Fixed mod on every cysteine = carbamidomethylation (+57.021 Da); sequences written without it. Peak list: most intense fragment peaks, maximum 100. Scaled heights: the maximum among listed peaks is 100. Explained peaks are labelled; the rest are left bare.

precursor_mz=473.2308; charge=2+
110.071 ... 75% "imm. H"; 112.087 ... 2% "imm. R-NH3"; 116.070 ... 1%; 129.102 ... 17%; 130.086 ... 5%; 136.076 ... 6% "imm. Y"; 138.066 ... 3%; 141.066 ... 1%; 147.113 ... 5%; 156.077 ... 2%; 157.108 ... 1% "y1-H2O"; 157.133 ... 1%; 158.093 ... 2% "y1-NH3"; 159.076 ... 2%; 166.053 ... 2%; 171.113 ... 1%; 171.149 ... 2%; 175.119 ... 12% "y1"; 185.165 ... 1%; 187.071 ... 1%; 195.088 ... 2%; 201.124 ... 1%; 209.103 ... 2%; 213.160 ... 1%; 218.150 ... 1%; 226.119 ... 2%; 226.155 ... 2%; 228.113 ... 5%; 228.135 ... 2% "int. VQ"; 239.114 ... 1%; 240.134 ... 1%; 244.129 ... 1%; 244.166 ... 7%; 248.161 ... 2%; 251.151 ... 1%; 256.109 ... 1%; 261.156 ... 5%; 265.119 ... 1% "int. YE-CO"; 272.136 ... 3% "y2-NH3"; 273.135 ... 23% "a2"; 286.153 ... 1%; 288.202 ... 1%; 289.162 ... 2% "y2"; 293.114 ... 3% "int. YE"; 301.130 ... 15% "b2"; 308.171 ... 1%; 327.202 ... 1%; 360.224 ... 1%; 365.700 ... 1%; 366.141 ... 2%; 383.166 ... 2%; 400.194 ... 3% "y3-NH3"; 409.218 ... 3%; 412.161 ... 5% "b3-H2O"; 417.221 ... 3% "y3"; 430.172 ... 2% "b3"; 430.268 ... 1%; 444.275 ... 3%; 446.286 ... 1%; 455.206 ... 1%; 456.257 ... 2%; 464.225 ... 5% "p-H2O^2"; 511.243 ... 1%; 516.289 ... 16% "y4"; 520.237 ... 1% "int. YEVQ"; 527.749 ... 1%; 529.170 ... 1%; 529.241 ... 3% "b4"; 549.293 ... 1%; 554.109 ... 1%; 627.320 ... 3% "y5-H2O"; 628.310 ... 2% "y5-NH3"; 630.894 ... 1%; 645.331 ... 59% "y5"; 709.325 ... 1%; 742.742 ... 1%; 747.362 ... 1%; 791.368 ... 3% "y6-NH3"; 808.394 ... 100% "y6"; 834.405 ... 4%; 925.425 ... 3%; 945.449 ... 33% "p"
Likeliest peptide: HYEVQNR (near certain)
Modified residues: none
Precursor error: +0.7 ppm
Bond coverage: 6 of 6
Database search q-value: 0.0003
Order not fixed by the main ion series: none

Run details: Proteins were digested with trypsin. The instrument used was Orbitrap Exploris 480.